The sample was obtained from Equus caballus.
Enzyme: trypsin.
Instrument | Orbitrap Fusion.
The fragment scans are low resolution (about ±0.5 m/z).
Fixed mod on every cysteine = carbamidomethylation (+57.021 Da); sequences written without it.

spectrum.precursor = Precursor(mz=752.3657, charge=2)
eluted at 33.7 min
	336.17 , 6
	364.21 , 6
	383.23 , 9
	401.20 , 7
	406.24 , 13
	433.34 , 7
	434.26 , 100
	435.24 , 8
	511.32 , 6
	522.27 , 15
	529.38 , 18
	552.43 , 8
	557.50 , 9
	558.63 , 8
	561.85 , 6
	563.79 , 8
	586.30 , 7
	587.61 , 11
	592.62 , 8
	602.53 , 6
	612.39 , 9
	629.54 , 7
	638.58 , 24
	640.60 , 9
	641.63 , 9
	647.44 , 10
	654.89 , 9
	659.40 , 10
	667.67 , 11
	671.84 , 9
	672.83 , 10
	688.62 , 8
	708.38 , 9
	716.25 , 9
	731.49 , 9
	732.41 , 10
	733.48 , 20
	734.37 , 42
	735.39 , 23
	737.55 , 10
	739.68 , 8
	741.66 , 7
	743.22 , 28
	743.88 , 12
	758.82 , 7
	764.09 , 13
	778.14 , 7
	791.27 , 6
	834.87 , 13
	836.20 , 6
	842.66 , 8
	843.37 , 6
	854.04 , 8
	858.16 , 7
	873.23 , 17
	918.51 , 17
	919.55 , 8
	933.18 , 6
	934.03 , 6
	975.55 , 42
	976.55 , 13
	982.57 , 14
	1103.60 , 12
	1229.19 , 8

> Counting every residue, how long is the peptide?
The peptide is 13 residues long.

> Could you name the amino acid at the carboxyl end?
It is arginine (R).

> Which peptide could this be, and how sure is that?
DLTAQGPLWEM[+15.9949]AR
Match confidence: 0.99
Alternatives: none close

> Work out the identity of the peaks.
383.23 b4-H2O | 401.20 b4 | 511.32 b5-H2O | 522.27 y4 | 529.38 b5 | 552.43 y9^2+ | 586.30 b6 | 638.58 y11^2+ | 708.38 y5 | 918.51 y7 | 919.55 y7 M+1 | 975.55 y8 | 976.55 y8 M+1 | 982.57 b9 | 1103.60 y9

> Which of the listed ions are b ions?
b4, b5, b6 and b9.

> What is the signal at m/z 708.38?
m/z 708.38: y5, the last 5 residues (WEMAR), charge 1+.